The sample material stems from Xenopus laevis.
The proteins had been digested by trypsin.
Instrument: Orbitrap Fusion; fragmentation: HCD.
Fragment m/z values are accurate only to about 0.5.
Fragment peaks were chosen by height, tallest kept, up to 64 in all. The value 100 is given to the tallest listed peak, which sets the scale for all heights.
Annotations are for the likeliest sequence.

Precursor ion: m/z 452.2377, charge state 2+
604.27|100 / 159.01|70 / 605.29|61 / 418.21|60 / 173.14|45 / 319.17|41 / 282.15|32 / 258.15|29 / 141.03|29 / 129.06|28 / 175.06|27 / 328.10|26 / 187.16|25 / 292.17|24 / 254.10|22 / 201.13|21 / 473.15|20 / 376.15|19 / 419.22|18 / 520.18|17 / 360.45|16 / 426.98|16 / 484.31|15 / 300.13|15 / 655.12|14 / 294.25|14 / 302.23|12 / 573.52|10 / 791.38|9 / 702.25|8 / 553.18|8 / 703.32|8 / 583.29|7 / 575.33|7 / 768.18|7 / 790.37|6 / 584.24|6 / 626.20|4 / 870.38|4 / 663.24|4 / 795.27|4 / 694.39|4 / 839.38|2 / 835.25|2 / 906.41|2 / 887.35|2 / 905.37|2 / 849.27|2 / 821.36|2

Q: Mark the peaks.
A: y1 +R at 175.06; y3 +GS at 319.17; y4 +V at 418.21; y5 +W at 604.27; y7 +SV at 790.37; b2 +(ac)-AS at 201.13; b3 +V at 300.13; b3-18 at 282.15; a2 at 173.14; imm W at 159.01; y4 M+1 at 419.22

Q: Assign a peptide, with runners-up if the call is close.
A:
#1 (ac)-ASVWVGSR 99%